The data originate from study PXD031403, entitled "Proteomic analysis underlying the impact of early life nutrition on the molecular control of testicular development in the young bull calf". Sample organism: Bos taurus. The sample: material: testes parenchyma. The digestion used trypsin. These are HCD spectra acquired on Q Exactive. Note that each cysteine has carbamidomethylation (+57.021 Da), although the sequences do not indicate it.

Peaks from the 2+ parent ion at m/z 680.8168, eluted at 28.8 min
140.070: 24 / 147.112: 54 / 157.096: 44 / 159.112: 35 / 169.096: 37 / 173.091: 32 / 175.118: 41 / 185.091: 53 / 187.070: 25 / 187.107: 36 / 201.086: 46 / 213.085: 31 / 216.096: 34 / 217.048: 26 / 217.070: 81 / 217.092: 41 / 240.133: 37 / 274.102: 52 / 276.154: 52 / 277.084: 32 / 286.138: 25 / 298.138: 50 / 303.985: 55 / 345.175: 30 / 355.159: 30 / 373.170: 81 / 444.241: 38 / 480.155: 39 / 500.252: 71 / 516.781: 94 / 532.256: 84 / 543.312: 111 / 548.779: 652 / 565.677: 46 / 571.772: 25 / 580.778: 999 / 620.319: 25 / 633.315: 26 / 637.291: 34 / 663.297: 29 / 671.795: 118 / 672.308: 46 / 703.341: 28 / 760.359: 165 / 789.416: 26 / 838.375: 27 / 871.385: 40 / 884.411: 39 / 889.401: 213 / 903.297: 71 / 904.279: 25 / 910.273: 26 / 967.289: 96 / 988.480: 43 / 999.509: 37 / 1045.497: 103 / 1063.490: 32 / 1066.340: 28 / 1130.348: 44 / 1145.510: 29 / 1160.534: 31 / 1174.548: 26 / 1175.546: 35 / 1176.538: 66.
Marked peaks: 147.11 [y1], 159.11 [a2], 169.10 [b2-H2O], 187.11 [b2], 274.10 [internal-SEG], 276.15 [y2], 286.14 [internal-EGV], 298.14 [b3-H2O], 345.18 [a4], 355.16 [b4-H2O], 373.17 [b4], 543.31 [y5], 672.31 [precursor-NH3++], 703.34 [y6], 760.36 [y7], 871.39 [y8-H2O], 889.40 [y8], 988.48 [y9], 1045.50 [y10], 1174.55 [y11], 1175.55 [y11 isotope]
Assignment: VSEGVEGCPAVEK
Chance of being right: 90%
Modifications: only the fixed ones; Elemental formula: C56H93N15O22S; Mass error: -11.0 ppm; Explained intensity: 27%; Cleavages seen: 9 of 12; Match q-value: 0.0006; Protein match: Chloride channel CLIC-like protein 1 (CLCC1, Q1LZF8); Residues: 502-514